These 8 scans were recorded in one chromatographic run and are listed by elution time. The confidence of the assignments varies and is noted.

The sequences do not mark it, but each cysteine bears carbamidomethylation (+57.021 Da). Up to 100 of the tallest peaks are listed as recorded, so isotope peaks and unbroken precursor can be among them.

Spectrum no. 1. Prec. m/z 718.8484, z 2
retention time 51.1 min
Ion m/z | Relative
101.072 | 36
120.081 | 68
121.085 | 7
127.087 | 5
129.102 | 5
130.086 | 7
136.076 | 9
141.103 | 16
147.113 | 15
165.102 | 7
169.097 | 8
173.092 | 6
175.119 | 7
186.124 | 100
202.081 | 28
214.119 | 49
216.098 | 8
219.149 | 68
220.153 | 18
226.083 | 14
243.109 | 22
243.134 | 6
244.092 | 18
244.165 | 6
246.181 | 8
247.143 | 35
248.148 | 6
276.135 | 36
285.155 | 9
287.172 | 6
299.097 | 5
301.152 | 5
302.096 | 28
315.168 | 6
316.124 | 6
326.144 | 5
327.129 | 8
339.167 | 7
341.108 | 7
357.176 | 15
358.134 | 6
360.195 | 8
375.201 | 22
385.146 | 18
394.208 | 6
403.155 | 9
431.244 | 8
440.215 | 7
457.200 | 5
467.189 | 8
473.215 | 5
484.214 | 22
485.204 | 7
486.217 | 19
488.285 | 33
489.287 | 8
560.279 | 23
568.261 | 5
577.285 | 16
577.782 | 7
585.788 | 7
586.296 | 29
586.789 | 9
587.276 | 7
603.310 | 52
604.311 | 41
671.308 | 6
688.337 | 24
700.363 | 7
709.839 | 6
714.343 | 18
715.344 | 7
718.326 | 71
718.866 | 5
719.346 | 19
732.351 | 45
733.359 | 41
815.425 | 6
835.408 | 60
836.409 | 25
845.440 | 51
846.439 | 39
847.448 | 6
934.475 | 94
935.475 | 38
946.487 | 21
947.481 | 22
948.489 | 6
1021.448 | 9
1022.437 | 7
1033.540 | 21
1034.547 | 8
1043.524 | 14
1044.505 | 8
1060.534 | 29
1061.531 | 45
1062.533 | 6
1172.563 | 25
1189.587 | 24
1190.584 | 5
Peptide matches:
1. SNNSVVFQEAANR picked at isotope +1: almost certain
Assignments:
  934.475 y8+
  120.081 imm F
  835.408 y7+
  935.475 y8+ iso1
  101.072 imm Q
  202.081 b2+
  836.409 y7+ iso1
  688.337 y6+
  560.279 y5+
  484.214 b5-H2O+
  375.201 internal VFQ
  1033.540 y9+
  385.146 b4-H2O+
  403.155 b4+
  360.195 y3+
  1034.547 y9+ iso1
  175.119 y1+
  485.204 b5-NH3+
  121.085 imm F iso1
  316.124 b3+
  709.839 prec-NH3++
  671.308 y6-NH3+
  301.152 internal NSV
  299.097 b3-NH3+

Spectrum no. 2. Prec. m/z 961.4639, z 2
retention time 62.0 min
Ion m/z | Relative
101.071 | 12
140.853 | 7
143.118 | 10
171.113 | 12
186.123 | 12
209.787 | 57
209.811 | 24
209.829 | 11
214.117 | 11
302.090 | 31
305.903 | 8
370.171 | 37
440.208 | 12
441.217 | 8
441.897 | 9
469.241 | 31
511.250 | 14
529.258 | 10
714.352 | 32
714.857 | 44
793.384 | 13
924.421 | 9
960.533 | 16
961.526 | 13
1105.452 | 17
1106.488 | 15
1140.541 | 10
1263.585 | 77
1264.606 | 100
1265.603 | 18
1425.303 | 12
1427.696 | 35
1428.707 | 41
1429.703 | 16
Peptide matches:
1. GLEASAQPLEMGNSGTTTR picked at isotope +2: highly likely
Assignments:
  1263.585 y12+
  511.250 b6-H2O+
  793.384 y8+
  101.071 imm Q
  440.208 b5-H2O+
  171.113 b2+
  529.258 b6+
  143.118 a2+
  924.421 y9+

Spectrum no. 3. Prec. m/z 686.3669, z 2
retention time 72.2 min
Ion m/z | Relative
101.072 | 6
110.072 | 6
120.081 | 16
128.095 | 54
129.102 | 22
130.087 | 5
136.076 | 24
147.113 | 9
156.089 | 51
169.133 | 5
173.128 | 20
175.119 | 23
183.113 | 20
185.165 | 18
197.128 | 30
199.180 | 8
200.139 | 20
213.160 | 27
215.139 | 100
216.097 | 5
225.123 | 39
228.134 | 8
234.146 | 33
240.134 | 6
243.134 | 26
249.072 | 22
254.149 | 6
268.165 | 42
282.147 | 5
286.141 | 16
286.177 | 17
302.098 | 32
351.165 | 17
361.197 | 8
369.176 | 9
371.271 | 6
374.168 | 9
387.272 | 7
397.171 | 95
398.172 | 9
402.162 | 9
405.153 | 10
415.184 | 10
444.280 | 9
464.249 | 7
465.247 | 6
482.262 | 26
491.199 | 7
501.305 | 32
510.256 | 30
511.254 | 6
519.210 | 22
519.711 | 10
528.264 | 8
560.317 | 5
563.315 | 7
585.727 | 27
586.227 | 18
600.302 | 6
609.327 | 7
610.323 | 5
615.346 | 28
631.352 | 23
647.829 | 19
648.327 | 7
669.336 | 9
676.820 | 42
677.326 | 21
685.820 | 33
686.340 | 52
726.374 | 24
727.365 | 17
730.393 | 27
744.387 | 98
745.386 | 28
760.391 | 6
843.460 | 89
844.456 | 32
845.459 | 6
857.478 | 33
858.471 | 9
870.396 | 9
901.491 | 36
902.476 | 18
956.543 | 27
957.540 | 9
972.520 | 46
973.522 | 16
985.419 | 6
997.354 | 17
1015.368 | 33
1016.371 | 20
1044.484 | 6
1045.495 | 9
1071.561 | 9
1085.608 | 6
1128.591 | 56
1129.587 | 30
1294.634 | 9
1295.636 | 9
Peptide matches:
1. ELGDLVENGPISK picked at isotope +1: almost certain
Assignments:
  215.139 a2+
  744.387 y7+
  397.171 b4-H2O+
  843.460 y8+
  1128.591 y11+
  268.165 internal GPI
  225.123 b2-H2O+
  234.146 y2+
  501.305 y5+
  1129.587 y11+ iso1
  510.256 b5-H2O+
  745.386 y7+ iso1
  615.346 y6+
  956.543 y9+
  213.160 internal LV
  243.134 b2+
  726.374 y7-H2O+
  129.102 y1-H2O+
  185.165 internal LV-CO
  727.365 y7-NH3+
  286.141 internal LGD
  415.184 b4+
  1071.561 y10+
  957.540 y9+ iso1
  147.113 y1+
  444.280 y4+
  398.172 b4-H2O+ iso1
  528.264 b5+
  609.327 b6-H2O+
  130.087 y1-NH3+
  282.147 b3-H2O+

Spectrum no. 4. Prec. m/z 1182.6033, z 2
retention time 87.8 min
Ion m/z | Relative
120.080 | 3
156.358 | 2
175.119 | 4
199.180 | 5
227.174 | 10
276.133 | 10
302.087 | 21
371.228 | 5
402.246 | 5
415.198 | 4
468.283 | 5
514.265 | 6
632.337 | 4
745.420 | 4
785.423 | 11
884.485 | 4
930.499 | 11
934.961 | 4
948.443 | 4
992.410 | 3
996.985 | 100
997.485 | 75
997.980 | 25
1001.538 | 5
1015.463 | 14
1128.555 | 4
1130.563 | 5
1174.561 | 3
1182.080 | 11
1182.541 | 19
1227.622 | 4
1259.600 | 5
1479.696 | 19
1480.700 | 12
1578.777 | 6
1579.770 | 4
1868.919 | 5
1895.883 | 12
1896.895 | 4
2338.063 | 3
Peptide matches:
1. LIGSPPGYVGYEEAGQLTEQVR picked at isotope +1: almost certain
Assignments:
  996.985 y18++
  997.485 y18++ iso1
  997.980 y18++ iso2
  1479.696 y13+
  1480.700 y13+ iso1
  785.423 b8+
  930.499 y8+
  227.174 b2+
  514.265 y4-NH3+
  1578.777 y14+
  199.180 a2+
  402.246 y3+
  1130.563 y10+
  468.283 b5+
  371.228 b4+
  1001.538 y9+
  1579.770 y14+ iso1
  745.420 y6+
  632.337 y5+
  415.198 internal PPGY
  884.485 b9+
  175.119 y1+

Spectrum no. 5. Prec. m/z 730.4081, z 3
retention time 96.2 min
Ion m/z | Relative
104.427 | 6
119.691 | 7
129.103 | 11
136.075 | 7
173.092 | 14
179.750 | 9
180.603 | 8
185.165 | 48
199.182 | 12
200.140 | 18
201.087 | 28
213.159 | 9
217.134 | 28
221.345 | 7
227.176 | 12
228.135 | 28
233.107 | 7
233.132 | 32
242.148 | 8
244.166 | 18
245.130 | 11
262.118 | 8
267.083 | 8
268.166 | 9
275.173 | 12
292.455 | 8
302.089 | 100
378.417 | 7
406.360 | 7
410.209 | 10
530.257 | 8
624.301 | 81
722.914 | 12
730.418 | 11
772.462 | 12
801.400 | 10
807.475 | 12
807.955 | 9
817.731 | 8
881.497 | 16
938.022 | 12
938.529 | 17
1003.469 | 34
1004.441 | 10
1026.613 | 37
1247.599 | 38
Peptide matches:
1. EAINFAVAM[+15.9949]AKPTDIVLIAGK picked at isotope +1: more likely than not
Assignments:
  1026.613 y10+
  201.087 b2+
  938.529 y18++ iso1
  173.092 a2+
  807.475 y16++
  275.173 y3+
  938.022 y18++
  129.103 y1-H2O+
  410.209 b4-H2O+

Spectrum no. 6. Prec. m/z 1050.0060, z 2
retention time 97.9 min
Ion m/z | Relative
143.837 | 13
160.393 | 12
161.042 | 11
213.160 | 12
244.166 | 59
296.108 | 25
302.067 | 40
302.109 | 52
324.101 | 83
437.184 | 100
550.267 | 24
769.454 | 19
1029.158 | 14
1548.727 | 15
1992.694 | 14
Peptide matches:
1. CYILIDGDDTYPTDVIPK picked at isotope +1: highly likely
Assignments:
  437.184 b3+
  324.101 b2+
  244.166 y2+
  296.108 a2+
  550.267 b4+
  769.454 y7+
  1548.727 y14+
  213.160 internal VI

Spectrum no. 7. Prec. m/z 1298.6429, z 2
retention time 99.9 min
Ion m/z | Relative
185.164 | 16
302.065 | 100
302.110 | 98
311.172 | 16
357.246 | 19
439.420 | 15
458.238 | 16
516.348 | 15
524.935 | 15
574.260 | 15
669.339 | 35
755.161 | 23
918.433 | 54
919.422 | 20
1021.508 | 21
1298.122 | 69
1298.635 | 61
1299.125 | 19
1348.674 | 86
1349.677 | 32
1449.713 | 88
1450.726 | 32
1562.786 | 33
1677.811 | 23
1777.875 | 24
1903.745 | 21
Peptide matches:
1. GATVMGGLMSGAITPTSNTFTDQPIK picked at isotope +1: about even
Assignments:
  1449.713 y13+
  1348.674 y12+
  1298.122 prec++
  1298.635 prec++ iso1
  669.339 b8-H2O+
  1562.786 y14+
  1349.677 y12+ iso1
  1450.726 y13+ iso1
  1777.875 y17+
  357.246 y3+
  311.172 b4-H2O+
  574.260 b7+

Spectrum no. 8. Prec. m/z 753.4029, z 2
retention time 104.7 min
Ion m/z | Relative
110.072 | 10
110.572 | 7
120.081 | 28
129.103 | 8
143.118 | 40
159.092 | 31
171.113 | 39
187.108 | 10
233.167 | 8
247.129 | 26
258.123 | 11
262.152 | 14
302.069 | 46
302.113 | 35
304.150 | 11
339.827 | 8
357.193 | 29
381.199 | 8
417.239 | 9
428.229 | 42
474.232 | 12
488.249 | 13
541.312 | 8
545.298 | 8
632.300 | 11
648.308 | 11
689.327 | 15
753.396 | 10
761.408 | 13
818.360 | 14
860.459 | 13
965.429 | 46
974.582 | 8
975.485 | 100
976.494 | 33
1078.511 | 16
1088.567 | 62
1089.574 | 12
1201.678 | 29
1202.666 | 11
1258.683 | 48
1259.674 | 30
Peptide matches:
1. RAYEQIVDIIGLD picked at isotope +1: almost certain
Assignments:
  975.485 b8+
  1088.567 b9+
  1258.683 b11+
  976.494 b8+ iso1
  1201.678 b10+
  247.129 y2+
  761.408 b6+
  488.249 b8++
  860.459 b7+
  1089.574 b9+ iso1
  648.308 b5+
  304.150 y3+
  417.239 y4+
  381.199 b6++

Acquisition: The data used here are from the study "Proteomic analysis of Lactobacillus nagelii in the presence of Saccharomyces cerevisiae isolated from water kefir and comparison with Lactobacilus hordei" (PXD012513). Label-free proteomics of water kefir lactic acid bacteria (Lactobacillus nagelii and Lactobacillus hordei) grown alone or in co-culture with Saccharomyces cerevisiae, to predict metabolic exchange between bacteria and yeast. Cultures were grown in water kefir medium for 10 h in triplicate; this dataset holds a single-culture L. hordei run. Experimental condition: organism: Liquorilactobacillus hordei; strain: TMW 1.1822; material: whole culture cells; treatment: none (single culture); time: 10 hour; medium: water kefir medium. The digestion used trypsin. The peptide ions were fragmented by HCD; the mass spectrometer was Q Exactive HF.